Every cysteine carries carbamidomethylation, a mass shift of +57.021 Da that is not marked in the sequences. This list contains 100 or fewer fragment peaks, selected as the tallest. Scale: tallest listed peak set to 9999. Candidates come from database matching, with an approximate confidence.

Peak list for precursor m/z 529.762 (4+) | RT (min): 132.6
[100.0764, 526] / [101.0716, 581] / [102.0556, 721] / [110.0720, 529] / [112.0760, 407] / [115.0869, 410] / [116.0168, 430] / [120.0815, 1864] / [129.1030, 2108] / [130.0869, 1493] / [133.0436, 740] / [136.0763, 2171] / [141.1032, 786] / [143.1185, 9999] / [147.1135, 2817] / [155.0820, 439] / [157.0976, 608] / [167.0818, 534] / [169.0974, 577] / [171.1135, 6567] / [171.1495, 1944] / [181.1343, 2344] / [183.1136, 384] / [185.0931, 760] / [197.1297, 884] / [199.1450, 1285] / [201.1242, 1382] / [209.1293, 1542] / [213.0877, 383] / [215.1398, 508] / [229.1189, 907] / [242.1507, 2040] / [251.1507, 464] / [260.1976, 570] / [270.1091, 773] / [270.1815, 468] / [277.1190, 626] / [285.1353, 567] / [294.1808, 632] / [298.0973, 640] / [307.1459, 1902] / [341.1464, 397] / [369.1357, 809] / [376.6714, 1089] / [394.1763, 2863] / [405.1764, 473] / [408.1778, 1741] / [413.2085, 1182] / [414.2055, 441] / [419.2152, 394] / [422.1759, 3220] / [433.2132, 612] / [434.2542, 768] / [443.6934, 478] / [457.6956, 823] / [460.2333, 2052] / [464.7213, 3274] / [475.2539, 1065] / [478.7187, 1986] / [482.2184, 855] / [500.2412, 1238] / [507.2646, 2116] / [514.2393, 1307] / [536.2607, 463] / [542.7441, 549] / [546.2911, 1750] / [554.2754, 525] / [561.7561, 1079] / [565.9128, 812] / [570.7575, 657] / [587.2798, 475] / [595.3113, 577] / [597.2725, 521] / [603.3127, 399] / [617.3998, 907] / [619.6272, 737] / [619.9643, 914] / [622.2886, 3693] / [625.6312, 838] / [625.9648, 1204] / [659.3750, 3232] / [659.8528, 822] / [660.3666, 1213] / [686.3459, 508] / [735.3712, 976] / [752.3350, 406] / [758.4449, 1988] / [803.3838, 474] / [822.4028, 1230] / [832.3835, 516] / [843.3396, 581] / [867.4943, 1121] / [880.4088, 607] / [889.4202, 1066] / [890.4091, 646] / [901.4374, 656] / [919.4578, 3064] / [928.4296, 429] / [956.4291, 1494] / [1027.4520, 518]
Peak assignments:
* 147.1135 = y_1 +K
* 307.1459 = y_2 +C
* 394.1763 = y_3 +S
* 507.2646 = y_4 +L
* 622.2886 = y_5 +D
* 735.3712 = y_6 +L
* 822.4028 = y_7 +S
* 919.4578 = y_8 +P
* 460.2333 = y_8++
* 803.3838 = y_13++
* 889.4202 = y_15++ +GD
* 625.6312 = y_16+++ +P
* 171.1135 = b_2 +GI
* 242.1507 = b_3 +A
* 542.7441 = b_10++
* 129.1030 = y_1-H2O
* 130.0869 = y_1-NH3
* 901.4374 = y_8-H2O
* 880.4088 = y_15-H2O++
* 143.1185 = a_2
* 270.1091 = int. PGD
* 341.1464 = int. APGD
* 101.0716 = immonium Q
* 102.0556 = immonium E
* 133.0436 = immonium C(cam)
* 625.9648 = y_16+++ isotope
Top candidate: GIAPGDERQCLPSLDLSCK
Confidence: near certain, 99%
Precursor neutral mass: 2115.019 Da
Order not fixed by the main ion series: G1-I2, G5-D6, E7-C10

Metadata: Sample species: Homo sapiens. Experimental condition: material: colorectal tissue, microdissected cells (FFPE); clinical group: adenoma. Proteins were cut into peptides with trypsin. These are HCD spectra.